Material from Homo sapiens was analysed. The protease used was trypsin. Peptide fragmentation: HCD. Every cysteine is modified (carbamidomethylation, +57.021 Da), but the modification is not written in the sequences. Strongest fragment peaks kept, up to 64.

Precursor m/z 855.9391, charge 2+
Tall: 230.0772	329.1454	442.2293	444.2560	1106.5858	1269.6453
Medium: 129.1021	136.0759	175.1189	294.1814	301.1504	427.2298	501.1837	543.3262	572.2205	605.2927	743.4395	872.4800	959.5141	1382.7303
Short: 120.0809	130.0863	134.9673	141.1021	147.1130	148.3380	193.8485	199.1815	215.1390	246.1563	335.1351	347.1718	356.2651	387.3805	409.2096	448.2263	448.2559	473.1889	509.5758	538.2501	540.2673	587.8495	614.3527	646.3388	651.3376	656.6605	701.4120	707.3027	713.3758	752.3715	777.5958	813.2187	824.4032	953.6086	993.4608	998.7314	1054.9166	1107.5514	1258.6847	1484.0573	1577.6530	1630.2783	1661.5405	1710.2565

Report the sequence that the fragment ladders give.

Neutral precursor mass: 1709.864 Da, from m/z 855.9391 at charge 2+.

y series | from C-terminus | start H2O + H+ (19.018):
y1 175.1189: +156.1011 = R
y2 246.1563: +71.0374 = A
y4 444.2560: +198.0997 = perhaps P + T (order unknown)
y5 543.3262: +99.0702 = V
y7 743.4395: +200.1133 = perhaps L/I + S, or T + V (order unknown)
y8 872.4800: +129.0405 = E
y9 959.5141: +87.0341 = S
y10 1106.5858: +147.0717 = F
y11 1269.6453: +163.0595 = Y
y12 1382.7303: +113.0850 = L/I
Delta mass, final y ion to intact peptide (MH+): 328.14 = residues left unassigned

b ions read from the N-terminal end; the starting point is a proton (1.007):
b2 230.0772: +229.0699 = perhaps D + N (order unknown)
b3 329.1454: +99.0682 = V
b4 442.2293: +113.0839 = L/I
b5 605.2927: +163.0634 = Y

Partial sequence: (229.0699 Da)VLYFSE(200.1133 Da)V(198.0997 Da)AR. Any L could be I.

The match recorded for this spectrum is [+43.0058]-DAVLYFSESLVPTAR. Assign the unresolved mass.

229.0699: [+43.0058]-DA, 229.070 by calculation
200.1133: SL, 200.116 by calculation
198.0997: PT, 198.100 by calculation
The peptide's calculated mass is 1709.862 Da.

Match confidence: 99%
Identified fragments:
175.1189 y1+
246.1563 y2+
444.2560 y4+
543.3262 y5+
743.4395 y7+
872.4800 y8+
959.5141 y9+
1106.5858 y10+
1269.6453 y11+
1382.7303 y12+
230.0772 b2+
329.1454 b3+
442.2293 b4+
605.2927 b5+
427.2298 y4-NH3+
301.1504 a3+
120.0809 Imm-F
136.0759 Imm-Y